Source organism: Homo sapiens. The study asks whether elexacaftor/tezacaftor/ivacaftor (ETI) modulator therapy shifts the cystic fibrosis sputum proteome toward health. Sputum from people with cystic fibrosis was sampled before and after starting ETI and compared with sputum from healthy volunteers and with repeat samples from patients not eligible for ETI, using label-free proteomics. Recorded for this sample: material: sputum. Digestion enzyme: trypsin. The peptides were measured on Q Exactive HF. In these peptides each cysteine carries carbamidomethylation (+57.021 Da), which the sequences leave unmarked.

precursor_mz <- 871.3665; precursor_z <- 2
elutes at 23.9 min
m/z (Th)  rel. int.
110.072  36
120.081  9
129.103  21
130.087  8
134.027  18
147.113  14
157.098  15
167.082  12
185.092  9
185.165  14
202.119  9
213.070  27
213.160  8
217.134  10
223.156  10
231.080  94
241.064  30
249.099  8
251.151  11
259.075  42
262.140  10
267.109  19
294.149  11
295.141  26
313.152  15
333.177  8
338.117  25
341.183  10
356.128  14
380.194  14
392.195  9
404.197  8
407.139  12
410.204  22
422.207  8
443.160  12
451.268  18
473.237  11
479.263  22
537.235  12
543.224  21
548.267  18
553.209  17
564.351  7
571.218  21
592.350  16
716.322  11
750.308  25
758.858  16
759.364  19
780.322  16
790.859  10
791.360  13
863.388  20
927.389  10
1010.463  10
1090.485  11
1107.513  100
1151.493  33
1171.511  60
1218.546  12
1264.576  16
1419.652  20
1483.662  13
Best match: no reliable match